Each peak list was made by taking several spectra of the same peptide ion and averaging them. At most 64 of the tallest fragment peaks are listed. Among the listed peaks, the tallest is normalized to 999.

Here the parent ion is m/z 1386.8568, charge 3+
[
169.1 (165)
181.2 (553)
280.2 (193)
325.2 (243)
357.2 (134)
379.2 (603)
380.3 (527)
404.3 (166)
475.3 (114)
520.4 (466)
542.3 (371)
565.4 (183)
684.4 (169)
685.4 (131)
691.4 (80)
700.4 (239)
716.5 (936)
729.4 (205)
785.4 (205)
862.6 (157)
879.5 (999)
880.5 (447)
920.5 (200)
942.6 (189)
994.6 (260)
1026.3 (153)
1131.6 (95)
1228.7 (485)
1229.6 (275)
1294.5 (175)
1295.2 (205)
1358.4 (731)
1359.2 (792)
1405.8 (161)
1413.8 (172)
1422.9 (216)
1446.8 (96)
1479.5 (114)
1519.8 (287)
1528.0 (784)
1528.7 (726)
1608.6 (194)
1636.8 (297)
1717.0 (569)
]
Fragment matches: y4 520.4; y6 +PV 716.5; y7 +Y 879.5; y8 +D 994.6; y9 +H 1131.6; y10 +P 1228.7; y16++ 1026.3; y16+++ 684.4; y20++ 1294.5; y22++ +GA 1358.4; y23++ +E 1422.9; y24++ +L 1479.5; y25++ +P 1528.0; b4 542.3; b6 +WG 785.4; y7-NH3 862.6; y23-H2O++ 1413.8; a5 700.4; y7 iso1 880.5; y10 iso1 1229.6
ID: YC[Carbamidomethyl]FAWGC[Carbamidomethyl]C[Carbamidomethyl]PLEGATC[Carbamidomethyl]C[Carbamidomethyl]DDHYSC[Carbamidomethyl]C[Carbamidomethyl]PHDYPVC[Carbamidomethyl]NVK - fairly confident
Mods: carbamidomethylation on C2, carbamidomethylation on C7, carbamidomethylation on C8, carbamidomethylation on C15, carbamidomethylation on C16, carbamidomethylation on C22, carbamidomethylation on C23 and carbamidomethylation on C30; Formula: C174H244N48O56S8; Monoisotopic mass: 4157.5486 Da; Order not shown by the fragments: Y1-A4, W5-G6, G12-A13, T14-D17, D18-C23, P28-V29, C30-K33

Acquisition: Derived from Zea mays. Fragmentation type: HCD. Fragment tolerance: 0.5 m/z.